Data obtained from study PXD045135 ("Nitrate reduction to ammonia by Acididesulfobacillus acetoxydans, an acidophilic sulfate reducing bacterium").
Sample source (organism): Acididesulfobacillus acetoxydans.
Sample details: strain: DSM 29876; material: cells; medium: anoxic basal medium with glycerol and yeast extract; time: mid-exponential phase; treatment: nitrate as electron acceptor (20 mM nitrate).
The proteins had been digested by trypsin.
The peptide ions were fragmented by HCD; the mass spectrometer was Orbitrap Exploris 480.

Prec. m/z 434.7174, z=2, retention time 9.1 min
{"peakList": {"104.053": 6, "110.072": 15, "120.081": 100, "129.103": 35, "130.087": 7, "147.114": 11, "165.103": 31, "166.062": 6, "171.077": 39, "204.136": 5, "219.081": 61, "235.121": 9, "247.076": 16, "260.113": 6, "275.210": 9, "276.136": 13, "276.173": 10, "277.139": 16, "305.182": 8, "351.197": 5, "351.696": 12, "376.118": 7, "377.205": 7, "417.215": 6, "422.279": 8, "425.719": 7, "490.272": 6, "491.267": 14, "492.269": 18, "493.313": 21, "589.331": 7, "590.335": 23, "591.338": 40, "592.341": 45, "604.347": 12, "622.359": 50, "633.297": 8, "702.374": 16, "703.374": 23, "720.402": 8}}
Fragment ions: 147.11 -> y(1) +K, 275.21 -> y(2) +K, 422.28 -> y(3) +F, 493.31 -> y(4) +A, 622.36 -> y(5) +E, 377.21 -> y(6) 2+ +M, 247.08 -> b(2) +DM, 376.12 -> b(3) +E, 129.10 -> y(1)-H2O, 130.09 -> y(1)-NH3, 604.35 -> y(5)-H2O, 219.08 -> a(2), 276.17 -> internal-FK, 104.05 -> Imm-M, 120.08 -> Imm-F
First choice: DMEAFKK
Probability: 99%
Could also be: none in contention
Modifications: none
Chemical formula: C38H61N9O12S
Precursor mass error: +4.8 ppm
Source protein: Citrate lyase beta subunit-like (DEACI_2824, A0A8S0XZ75)
Residues: 200-206
Measured neutral mass: 867.420 Da
Order not fixed by the main ion series: none